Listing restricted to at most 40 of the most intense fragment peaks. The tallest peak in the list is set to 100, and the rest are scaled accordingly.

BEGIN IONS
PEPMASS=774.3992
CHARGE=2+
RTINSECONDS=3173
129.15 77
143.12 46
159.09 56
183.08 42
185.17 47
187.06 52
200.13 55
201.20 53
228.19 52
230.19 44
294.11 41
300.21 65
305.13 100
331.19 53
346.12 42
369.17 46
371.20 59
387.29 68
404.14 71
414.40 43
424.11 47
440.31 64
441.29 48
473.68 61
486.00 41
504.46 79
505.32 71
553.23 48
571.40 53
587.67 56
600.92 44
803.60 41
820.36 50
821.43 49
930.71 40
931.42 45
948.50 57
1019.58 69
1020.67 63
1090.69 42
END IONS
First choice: SALDAAAQSTDIVGTK
Estimated probability: 99%
Calculated monoisotopic mass: 1546.7839 Da | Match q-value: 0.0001 | Order taken from the database: S1-A2, L3-D4, S9-I12, G14-K16
What each peak is:
| m/z | ion |
|---|---|
| 305.13 | y3 |
| 404.14 | y4 |
| 820.36 | y8 |
| 948.50 | y9 |
| 1019.58 | y10 |
| 1090.69 | y11 |
| 159.09 | b2 |
| 387.29 | b4 |
| 129.15 | y1-18 |
| 369.17 | b4-18 |

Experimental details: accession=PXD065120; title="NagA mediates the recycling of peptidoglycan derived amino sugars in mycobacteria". The sample derives from Mycolicibacterium smegmatis. The sample: material: whole cells; medium: Middlebrook 7H9; time: mid-exponential phase (OD600 0.8); genotype: wild type. The peptides result from digestion with trypsin. Data were collected on Orbitrap Fusion. The fragment scans are low resolution (about ±0.5 m/z).